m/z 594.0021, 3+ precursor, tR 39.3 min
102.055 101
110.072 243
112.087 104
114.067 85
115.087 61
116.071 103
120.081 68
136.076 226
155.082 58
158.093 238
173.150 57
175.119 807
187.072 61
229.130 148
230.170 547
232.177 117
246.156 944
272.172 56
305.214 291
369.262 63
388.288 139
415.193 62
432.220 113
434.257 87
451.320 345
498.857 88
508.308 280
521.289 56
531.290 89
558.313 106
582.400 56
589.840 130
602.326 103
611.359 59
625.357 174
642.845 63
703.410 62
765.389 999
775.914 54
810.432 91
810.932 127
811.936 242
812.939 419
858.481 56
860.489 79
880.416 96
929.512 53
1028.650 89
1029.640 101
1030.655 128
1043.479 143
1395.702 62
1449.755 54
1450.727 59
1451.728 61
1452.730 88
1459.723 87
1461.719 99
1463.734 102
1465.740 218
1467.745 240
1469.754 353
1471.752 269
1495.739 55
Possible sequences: {"[TMTpro]-K[TMTpro]YDYAVGEAR": 0.99}
Modified residues: a TMTpro tag on the N-terminus and a TMTpro tag on K1; Calculated monoisotopic mass: 1778.9812 Da; Explained intensity: 48%; Cleavages seen: 9 of 9; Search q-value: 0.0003
Ions assigned:
102.055 101 immonium E
110.072 243 n/a
112.087 104 immonium R-NH3
114.067 85 n/a
115.087 61 n/a
116.071 103 n/a
120.081 68 n/a
136.076 226 immonium Y
155.082 58 n/a
158.093 238 y1-NH3
173.150 57 n/a
175.119 807 y1
187.072 61 internal GE
229.130 148 y2-NH3
230.170 547 n/a
232.177 117 n/a
246.156 944 y2
272.172 56 n/a
305.214 291 intact tag
369.262 63 b1^2
388.288 139 n/a
415.193 62 y4-NH3
432.220 113 y4
434.257 87 n/a
451.320 345 n/a
498.857 88 n/a
508.308 280 b3^2
521.289 56 n/a
531.290 89 y5
558.313 106 n/a
582.400 56 n/a
589.840 130 b4^2
602.326 103 y6
611.359 59 n/a
625.357 174 b5^2
642.845 63 n/a
703.410 62 b7^2
765.389 999 y7
775.914 54 n/a
810.432 91 n/a
810.932 127 n/a
811.936 242 n/a
812.939 419 n/a
858.481 56 n/a
860.489 79 n/a
880.416 96 y8
929.512 53 n/a
1028.650 89 n/a
1029.640 101 n/a
1030.655 128 n/a
1043.479 143 y9
1395.702 62 n/a
1449.755 54 n/a
1450.727 59 n/a
1451.728 61 n/a
1452.730 88 n/a
1459.723 87 n/a
1461.719 99 n/a
1463.734 102 n/a
1465.740 218 n/a
1467.745 240 n/a
1469.754 353 n/a
1471.752 269 n/a
1495.739 55 n/a

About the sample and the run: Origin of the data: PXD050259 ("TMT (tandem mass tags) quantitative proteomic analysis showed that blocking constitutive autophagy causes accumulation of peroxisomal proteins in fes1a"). The sample comes from Arabidopsis thaliana. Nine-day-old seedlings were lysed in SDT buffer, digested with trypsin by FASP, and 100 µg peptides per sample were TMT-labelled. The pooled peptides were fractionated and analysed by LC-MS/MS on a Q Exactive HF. Sample conditions: material: seedlings; medium: MS solid medium. Digestion: trypsin. The instrument in this experiment was Q Exactive HF; ions were fragmented by HCD.